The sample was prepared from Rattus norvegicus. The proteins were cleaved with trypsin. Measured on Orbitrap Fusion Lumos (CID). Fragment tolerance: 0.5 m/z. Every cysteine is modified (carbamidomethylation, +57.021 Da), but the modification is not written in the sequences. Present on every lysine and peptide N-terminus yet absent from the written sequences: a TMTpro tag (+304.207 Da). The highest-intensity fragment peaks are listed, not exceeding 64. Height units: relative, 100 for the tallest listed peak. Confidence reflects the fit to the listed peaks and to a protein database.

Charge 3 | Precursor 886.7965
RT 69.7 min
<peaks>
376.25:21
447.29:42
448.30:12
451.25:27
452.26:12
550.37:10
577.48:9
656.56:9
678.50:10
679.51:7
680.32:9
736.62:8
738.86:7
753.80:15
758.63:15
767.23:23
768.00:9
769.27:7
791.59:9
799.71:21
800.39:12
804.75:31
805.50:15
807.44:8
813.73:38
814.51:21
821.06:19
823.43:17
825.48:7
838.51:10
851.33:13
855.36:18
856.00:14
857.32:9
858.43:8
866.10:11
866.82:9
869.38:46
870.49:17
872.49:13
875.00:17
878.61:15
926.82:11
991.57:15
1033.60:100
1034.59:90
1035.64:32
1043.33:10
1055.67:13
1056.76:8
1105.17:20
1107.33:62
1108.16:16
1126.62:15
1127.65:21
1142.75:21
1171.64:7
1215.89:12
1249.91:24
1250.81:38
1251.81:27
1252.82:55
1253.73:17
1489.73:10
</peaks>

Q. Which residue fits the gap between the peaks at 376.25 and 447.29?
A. Here the gap is 71.04, a match for alanine (A) with its residue mass of 71.04.

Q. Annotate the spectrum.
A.
y6: 1033.60
b2: 447.29
b12^2: 813.73
b12-H2O^2 or b12-NH3^2: 804.75
y1: 451.25
y10^2: 767.23
b1: 376.25
b8: 1126.62
b2 M+1: 448.30
b14^2: 926.82
y3: 678.50
y2: 550.37
y4: 807.44
b5: 769.27

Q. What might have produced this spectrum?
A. {"AAPPQELDCTTHPEEQVK": 0.99}

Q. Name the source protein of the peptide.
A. Regulator of steroidogenic factor-1 (Q9JIK3), residues 111 to 128.

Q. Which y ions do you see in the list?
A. y1, y2, y3, y4, y6 and y10.

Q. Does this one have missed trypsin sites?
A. No.

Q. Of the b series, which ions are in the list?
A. b1, b2, b5, b8, b12 and b14.